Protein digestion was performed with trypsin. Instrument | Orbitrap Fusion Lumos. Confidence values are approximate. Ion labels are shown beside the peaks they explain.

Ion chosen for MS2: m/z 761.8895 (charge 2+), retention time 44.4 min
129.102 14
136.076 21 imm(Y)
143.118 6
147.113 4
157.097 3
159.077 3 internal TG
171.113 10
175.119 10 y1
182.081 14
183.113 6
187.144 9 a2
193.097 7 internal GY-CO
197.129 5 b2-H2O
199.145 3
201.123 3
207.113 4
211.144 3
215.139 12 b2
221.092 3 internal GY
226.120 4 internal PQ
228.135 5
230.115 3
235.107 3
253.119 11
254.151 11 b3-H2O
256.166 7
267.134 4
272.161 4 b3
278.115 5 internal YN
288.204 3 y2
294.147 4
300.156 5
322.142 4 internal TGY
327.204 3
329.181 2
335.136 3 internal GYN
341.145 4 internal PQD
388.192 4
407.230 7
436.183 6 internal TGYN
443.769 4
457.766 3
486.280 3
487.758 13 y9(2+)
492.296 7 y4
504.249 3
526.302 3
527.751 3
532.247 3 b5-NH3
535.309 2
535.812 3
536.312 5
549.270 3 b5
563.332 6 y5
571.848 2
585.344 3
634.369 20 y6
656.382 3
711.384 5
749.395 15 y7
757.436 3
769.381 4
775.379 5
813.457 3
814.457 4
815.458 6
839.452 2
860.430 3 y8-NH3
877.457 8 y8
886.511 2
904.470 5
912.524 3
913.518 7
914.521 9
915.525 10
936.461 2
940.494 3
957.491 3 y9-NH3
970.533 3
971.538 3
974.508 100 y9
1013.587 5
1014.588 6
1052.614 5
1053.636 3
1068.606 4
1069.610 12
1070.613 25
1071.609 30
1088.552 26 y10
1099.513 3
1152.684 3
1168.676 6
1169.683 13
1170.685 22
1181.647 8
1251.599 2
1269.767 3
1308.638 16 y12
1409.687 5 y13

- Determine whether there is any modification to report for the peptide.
  No, there is none to report.

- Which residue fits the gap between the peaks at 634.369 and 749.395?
  Delta = 115.026; match: aspartate (D) (residue mass 115.027).

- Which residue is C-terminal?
  Arginine, i.e. R.

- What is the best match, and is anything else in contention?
  ITGYNPQDAAGFIR
Estimated confidence: 0.99